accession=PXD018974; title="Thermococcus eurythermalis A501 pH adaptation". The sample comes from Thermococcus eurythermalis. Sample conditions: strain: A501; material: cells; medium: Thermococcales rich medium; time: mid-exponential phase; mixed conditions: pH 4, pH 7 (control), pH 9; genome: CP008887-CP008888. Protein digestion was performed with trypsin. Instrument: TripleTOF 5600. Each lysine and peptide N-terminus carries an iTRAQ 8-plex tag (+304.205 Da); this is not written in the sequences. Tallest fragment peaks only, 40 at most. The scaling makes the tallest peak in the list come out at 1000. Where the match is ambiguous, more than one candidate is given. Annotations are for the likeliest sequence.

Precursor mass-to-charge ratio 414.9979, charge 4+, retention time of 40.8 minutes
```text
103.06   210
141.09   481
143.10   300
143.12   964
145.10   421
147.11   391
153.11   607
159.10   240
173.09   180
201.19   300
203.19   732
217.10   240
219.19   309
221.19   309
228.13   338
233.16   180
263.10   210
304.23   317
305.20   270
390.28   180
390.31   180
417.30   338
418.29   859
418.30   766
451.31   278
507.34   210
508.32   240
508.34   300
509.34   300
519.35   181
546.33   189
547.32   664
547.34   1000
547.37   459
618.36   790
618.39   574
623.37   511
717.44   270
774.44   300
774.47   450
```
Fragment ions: y1 = 451.31, y2 = 508.34, y3 = 623.37, b1 = 418.29, b2 = 547.34, b3 = 618.39, b4 = 717.44, b5 = 774.47, y8-NH3++ = 547.32, a1 = 390.31, a2 = 519.35, int AVG = 228.13
Putative peptide: IEAVGIFDGK
Posterior probability: 0.99
Other possibilities: none
PTMs: only the fixed ones | Elemental formula: C62[13C]14H125N17[15N]2O21 | Mass error: -5.0 ppm | Explained intensity: 35% | Bonds covered: 8 of 9 | Observed mass: 1655.962 Da | Residues whose order the peaks leave open: I6-F7